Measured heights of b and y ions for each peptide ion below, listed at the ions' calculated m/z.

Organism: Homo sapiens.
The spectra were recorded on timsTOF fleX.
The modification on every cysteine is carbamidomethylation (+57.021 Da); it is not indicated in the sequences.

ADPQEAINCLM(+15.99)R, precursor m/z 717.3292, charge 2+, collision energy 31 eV
612.262 1.00 = b6
322.154 0.97 = y2
709.312 0.97 = y5
725.346 0.97 = b7
893.433 0.97 = y7
1150.534 0.97 = y9
541.225 0.88 = b5
1022.476 0.76 = y8
435.238 0.68 = y3
839.389 0.53 = b8
822.396 0.52 = y6
595.269 0.42 = y4

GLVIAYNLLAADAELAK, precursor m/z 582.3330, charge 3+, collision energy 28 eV
787.943 1.00 = y15++
788.415 0.77 = y8
460.277 0.71 = y4
717.378 0.70 = y7
731.409 0.70 = b7
646.348 0.63 = y12++
1014.583 0.59 = y10
901.499 0.51 = y9
1362.726 0.50 = y13
1128.626 0.49 = y11
646.341 0.28 = y6
454.302 0.22 = b5

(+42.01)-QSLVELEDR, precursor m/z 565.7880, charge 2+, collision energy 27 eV
661.315 1.00 = y5
841.430 0.84 = b7
956.457 0.79 = b8
760.384 0.54 = y6
960.500 0.43 = y8

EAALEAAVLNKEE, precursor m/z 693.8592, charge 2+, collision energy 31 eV
519.241 1.00 = y4
585.288 0.80 = b6
632.325 0.78 = y5
873.468 0.76 = y8
656.325 0.72 = b7
802.430 0.69 = y7
1002.510 0.66 = y9
272.124 0.59 = b3
731.393 0.52 = y6
982.520 0.49 = b10
755.393 0.48 = b8
1239.658 0.40 = b12
405.198 0.30 = y3
514.251 0.28 = b5
1110.615 0.26 = b11
385.208 0.24 = b4
868.477 0.19 = b9
1115.594 0.09 = y10

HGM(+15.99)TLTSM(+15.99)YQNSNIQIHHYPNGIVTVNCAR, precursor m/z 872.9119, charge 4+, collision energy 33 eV
600.811 1.00 = y11++
619.298 0.95 = y5
1053.537 0.77 = y18++
744.334 0.65 = b7
819.402 0.61 = y14++
1218.104 0.41 = y21++
1097.053 0.39 = y19++
891.370 0.34 = b8
1200.615 0.27 = y11
556.255 0.25 = b5

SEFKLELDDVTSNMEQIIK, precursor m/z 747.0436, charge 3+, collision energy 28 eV
1077.510 1.00 = b9
481.752 0.98 = y8++
588.793 0.94 = b10++
581.810 0.91 = y10++
639.324 0.84 = y11++
805.374 0.82 = b14++
1047.009 0.79 = b18++
734.372 0.77 = b6
682.833 0.70 = b12++
481.745 0.67 = b8++
532.276 0.65 = y9++
501.340 0.58 = y4
373.281 0.56 = y3
869.896 0.55 = b15++
739.854 0.53 = b13++
492.245 0.50 = b4
1012.024 0.47 = y17++
933.925 0.45 = b16++
260.197 0.44 = y2
761.423 0.43 = y6
1176.578 0.43 = b10
539.259 0.42 = b9++
962.483 0.42 = b8
630.382 0.42 = y5
753.379 0.41 = y13++
875.466 0.41 = y7
1063.545 0.40 = y9
847.456 0.39 = b7
962.498 0.20 = y8
438.236 0.19 = y7++
639.317 0.19 = b11++

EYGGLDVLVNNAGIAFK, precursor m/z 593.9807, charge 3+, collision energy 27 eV
365.218 1.00 = y3
467.261 1.00 = y9++
834.447 0.94 = y8
734.336 0.92 = b7
933.515 0.85 = y9
478.302 0.78 = y4
293.113 0.71 = b2
520.240 0.69 = b5
635.267 0.68 = b6
946.488 0.63 = b9
1302.632 0.63 = b13
606.361 0.60 = y6
535.324 0.54 = y5
720.404 0.51 = y7
1046.599 0.51 = y10
847.420 0.49 = b8

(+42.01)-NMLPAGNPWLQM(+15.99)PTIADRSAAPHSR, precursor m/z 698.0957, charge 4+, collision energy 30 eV
1146.569 1.00 = y21++
1111.050 0.84 = y20++
638.337 0.72 = y6
1195.095 0.48 = y22++

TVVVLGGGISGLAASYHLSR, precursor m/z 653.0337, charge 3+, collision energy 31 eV
723.378 1.00 = y15++
779.920 0.93 = y16++
904.464 0.88 = y8
694.868 0.70 = y14++
581.304 0.52 = y11++
537.788 0.49 = y10++
201.123 0.46 = b2
878.989 0.45 = y18++
399.260 0.42 = b4
417.217 0.40 = y7++
637.846 0.39 = y12++
829.455 0.37 = y17++
569.366 0.36 = b6
1017.548 0.32 = y9
1074.569 0.29 = y10
833.426 0.28 = y7
675.357 0.27 = y5
1161.601 0.24 = y11
512.294 0.21 = y4
762.389 0.20 = y6
1445.750 0.19 = y15
375.235 0.18 = y3
300.192 0.14 = b3
512.344 0.14 = b5

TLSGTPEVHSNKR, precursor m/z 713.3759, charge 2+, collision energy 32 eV
641.348 1.00 = y5
504.289 0.92 = y4
417.257 0.74 = y3
966.512 0.65 = y8
1211.613 0.51 = y11
740.416 0.45 = y6
869.459 0.37 = y7
460.240 0.35 = b5
1067.559 0.24 = y9
785.404 0.11 = b8

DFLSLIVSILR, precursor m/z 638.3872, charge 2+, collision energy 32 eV
900.588 1.00 = y8
576.303 0.82 = b5
1013.672 0.81 = y9
813.556 0.76 = y7
587.388 0.70 = y5
700.472 0.43 = y6